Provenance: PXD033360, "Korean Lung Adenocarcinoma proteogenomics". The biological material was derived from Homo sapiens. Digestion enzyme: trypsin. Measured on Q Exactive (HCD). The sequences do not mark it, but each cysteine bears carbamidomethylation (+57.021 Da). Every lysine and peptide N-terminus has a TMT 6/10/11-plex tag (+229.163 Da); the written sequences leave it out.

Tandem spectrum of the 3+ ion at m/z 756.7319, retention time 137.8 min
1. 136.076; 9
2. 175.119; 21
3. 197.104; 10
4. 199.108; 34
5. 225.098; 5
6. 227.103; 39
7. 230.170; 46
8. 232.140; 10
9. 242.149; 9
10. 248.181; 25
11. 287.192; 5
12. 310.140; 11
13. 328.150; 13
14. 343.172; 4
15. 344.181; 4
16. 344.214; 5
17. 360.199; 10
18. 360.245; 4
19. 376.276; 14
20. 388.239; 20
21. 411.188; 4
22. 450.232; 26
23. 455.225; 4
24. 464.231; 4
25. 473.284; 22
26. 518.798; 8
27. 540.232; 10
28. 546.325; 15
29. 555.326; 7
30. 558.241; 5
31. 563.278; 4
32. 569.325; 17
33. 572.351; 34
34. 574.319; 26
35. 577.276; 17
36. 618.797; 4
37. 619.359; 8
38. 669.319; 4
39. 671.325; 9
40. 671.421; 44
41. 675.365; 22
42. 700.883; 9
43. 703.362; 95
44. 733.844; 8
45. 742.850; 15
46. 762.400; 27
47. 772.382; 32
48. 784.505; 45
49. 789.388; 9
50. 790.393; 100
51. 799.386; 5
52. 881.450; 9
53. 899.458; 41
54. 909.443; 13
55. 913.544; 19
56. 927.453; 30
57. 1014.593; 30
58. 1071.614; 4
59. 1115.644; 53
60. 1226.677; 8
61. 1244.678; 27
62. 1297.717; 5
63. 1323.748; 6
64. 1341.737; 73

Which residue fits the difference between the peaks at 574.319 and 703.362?
The gap is 129.043, which matches glutamate (E), residue mass 129.043.

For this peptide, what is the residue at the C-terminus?
That is arginine (R).

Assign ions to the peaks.
y1 (175.119) | SH-28 internal (197.104) | PE-28 internal (199.108) | SH internal (225.098) | PE internal (227.103) | cleaved tag (230.170) | y2 (232.140) | LQ internal (242.149) | b1 (287.192) | PET-18 internal (310.140) | PET internal (328.150) | y3-17 (343.172) | TEL internal (344.181) | y3 (360.199) | a2 (360.245) | b2 (388.239) | b6-18^2+ (455.225) | b6^2+ (464.231) | y4 (473.284) | a3 (546.325) | y5-17 (555.326) | PETTE internal (558.241) | y5 (572.351) | b3 (574.319) | b8^2+ (577.276) | b9-18^2+ (618.797) | b10-18^2+ (669.319) | PETTEL internal (671.325) | y6 (671.421) | a4 (675.365) | b4 (703.362) | b11-18^2+ (733.844) | b11^2+ (742.850) | a5 (762.400) | b5-18 (772.382) | y7 (784.505) | b5 (790.393) | b12^2+ (799.386) | a6 (899.458) | b6-18 (909.443) | y8 (913.544) | b6 (927.453) | y9 (1014.593) | y10 (1115.644) | y11-18 (1226.677) | y11 (1244.678) | y12 (1341.737)

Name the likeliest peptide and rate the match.
GTWESHPETTELVVLQGR - confident

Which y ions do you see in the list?
y1, y2, y3, y4, y5, y6, y7, y8, y9, y10, y11 and y12.

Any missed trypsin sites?
No missed sites.